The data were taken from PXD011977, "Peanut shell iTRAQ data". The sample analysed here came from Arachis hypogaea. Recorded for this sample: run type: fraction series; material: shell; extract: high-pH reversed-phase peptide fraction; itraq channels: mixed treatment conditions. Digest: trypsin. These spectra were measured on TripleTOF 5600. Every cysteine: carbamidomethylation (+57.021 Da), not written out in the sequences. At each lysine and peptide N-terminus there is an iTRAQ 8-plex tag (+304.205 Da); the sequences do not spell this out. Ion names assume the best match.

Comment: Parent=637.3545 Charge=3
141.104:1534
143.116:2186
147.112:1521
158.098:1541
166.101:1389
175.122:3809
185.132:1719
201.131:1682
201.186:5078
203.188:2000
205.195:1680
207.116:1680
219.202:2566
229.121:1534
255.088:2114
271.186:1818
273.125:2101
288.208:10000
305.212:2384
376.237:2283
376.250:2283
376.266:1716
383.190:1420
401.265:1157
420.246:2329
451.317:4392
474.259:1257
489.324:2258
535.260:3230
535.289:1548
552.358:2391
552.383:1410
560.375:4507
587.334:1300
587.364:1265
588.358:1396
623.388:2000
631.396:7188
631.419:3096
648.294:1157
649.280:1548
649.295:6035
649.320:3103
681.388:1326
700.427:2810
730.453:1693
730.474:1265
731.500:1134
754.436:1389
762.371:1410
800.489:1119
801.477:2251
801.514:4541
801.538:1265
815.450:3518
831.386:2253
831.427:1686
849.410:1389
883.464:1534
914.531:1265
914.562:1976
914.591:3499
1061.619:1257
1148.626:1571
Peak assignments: y_2 +LR at 288.208, y_4 +AD at 474.259, y_6 +LL at 700.427, y_7 +D at 815.450, y_8 +V at 914.531, y_9 +F at 1061.619, y_10 +S at 1148.626, b_1 +D at 420.246, b_2 +D at 535.260, b_3 +N at 649.320, b_5 +IS at 849.410, y_4-NH3(2+) at 229.121, b_5-H2O at 831.427, intact tag at 305.212
Candidates:
  DDNISFVDLLADLR | secure
Explained intensity: 25%
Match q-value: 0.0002
Measured neutral mass: 1909.042 Da
Residues whose order the peaks leave open: A11-D12, L13-R14